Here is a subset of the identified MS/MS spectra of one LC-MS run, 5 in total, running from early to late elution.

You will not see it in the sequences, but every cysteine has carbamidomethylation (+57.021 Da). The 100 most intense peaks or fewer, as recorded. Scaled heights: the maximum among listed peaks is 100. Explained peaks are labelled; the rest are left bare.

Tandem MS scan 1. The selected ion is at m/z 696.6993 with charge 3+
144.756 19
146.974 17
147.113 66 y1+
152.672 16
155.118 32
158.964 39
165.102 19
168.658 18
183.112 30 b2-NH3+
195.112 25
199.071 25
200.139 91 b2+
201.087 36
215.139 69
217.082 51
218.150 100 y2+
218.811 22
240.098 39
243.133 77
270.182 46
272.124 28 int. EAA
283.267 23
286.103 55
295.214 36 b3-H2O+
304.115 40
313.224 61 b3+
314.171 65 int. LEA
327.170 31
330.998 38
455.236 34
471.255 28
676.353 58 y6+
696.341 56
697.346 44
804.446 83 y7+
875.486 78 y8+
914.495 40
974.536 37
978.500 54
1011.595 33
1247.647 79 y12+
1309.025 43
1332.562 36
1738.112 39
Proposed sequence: AKLEAAEQGSEVAKSELEAK
Conf.: good, 90%

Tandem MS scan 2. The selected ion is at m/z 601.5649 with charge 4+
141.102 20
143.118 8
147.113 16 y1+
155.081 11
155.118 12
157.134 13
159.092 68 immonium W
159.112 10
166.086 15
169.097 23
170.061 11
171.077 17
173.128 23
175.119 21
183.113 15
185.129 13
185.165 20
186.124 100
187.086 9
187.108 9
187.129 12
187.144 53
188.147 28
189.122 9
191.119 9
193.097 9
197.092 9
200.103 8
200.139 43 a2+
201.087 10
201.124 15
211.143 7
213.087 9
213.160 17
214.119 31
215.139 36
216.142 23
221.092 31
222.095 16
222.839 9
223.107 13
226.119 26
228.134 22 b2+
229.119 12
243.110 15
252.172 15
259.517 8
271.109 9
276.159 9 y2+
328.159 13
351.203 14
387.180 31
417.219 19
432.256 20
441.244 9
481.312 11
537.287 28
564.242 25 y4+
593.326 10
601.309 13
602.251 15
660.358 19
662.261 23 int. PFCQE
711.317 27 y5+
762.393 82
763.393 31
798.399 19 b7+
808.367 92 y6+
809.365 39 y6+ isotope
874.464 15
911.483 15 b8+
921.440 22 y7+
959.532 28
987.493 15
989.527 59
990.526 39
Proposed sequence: NLKPDTEIWTVGKLPFCQEK
Conf.: good, 90%

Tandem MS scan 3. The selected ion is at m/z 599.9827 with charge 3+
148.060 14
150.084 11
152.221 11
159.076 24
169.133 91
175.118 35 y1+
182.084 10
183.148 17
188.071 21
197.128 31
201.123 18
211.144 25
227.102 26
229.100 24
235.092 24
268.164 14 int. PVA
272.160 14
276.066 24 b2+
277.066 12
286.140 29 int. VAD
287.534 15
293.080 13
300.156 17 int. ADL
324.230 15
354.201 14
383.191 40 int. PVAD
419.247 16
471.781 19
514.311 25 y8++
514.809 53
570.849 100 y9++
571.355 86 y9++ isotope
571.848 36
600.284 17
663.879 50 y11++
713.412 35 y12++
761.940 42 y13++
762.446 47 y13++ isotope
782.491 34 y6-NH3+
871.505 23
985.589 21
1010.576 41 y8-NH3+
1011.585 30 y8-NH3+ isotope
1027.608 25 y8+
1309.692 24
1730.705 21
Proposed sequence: DCPVADLPMLEILRR
Conf.: good, 90%

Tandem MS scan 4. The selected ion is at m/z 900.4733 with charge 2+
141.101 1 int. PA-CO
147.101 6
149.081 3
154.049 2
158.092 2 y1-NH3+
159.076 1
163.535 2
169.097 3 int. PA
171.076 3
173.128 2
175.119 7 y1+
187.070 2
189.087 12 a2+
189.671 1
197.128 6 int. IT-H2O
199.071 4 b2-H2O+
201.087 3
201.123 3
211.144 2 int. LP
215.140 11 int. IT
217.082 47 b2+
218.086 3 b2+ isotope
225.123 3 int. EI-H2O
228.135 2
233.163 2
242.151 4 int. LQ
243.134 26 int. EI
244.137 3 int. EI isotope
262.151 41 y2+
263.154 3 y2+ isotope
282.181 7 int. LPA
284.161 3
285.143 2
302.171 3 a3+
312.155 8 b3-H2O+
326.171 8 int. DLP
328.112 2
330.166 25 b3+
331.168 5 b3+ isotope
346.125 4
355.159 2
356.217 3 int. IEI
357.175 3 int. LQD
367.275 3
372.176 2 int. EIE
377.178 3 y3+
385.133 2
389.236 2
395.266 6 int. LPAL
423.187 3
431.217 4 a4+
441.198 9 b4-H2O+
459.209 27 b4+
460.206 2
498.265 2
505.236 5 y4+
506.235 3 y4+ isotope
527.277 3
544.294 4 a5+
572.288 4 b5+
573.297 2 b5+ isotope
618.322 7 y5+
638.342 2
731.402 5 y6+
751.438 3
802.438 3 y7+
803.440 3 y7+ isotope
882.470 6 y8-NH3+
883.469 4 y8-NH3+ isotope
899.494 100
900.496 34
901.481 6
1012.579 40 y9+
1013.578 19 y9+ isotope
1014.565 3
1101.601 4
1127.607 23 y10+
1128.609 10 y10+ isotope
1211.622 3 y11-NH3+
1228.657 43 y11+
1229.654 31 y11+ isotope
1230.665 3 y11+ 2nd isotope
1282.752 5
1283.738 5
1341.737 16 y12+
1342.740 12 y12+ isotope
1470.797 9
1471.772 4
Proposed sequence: SEIEITDLPALLQDSR
Conf.: firm, 99%

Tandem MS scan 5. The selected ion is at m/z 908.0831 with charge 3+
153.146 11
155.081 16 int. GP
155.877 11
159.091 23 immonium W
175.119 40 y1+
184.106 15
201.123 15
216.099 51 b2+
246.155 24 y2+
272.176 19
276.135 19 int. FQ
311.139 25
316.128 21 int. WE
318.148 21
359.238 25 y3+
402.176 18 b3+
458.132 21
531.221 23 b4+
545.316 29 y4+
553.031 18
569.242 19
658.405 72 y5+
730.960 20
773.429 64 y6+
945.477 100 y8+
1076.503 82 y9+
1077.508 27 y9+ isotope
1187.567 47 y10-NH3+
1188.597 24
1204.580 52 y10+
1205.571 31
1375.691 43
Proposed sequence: SQWEFQVGPCEGIQMGDDLWIAR
Conf.: firm, 99%

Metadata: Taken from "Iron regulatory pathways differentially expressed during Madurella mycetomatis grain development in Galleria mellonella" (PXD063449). The sample under study is from Madurella mycetomatis. The sample: strain: MM55; material: mycelia; treatment: iron limitation; time: 7 days; medium: iron-deplete yeast nitrogen base with glucose and glutamine, pH 6.5; extract: SDS lysate, FASP tryptic digest. enzyme=trypsin. Mass spectrometer Q Exactive, fragmentation HCD.